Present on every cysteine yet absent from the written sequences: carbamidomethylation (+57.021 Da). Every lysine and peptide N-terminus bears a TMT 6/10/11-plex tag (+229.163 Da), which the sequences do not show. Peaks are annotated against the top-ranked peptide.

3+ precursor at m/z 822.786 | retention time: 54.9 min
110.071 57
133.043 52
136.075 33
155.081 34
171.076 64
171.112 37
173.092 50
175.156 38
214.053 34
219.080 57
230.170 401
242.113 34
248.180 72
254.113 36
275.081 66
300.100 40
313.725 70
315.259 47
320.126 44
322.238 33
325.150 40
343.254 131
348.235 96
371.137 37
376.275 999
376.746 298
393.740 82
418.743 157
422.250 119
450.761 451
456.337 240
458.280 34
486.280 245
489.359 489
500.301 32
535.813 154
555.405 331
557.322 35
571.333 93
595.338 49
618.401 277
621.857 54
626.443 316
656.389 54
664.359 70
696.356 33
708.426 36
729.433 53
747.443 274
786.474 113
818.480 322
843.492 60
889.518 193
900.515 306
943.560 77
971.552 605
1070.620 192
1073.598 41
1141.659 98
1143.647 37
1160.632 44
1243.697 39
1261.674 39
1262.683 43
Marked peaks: 376.275 (y1+) | 971.552 (b8+) | 489.359 (y2+) | 230.170 (whole tag) | 555.405 (b3+) | 818.480 (y5+) | 626.443 (b4+) | 900.515 (b7+) | 618.401 (y3+) | 747.443 (y4+) | 456.337 (b2+) | 889.518 (y6+) | 1070.620 (b9+) | 343.254 (b1+) | 786.474 (b5+) | 1141.659 (b10+) | 943.560 (a8+) | 275.081 (int. CGG) | 843.492 (b6+) | 219.080 (int. M(ox)A) | 729.433 (y4-H2O+) | 133.043 (immonium C(cam)) | 173.092 (int. AT) | 315.259 (a1+) | 320.126 (int. TM(ox)A) | 1160.632 (y9-CH4SO+) | 1262.683 (y10-CH4SO+ isotope) | 1073.598 (y8-CH4SO+) | 1261.674 (y10-CH4SO+) | 171.112 (int. VA) | 155.081 (int. AT-H2O)
ID: IIVACGGAVATSTM(ox)AAEEIK
Reliability: 99%
Modifications: oxidation on M14
Monoisotopic mass: 2465.3275 Da
Backbone bonds with an ion: 16 of 19
Observed mass: 2465.336 Da

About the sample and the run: The protease used was trypsin.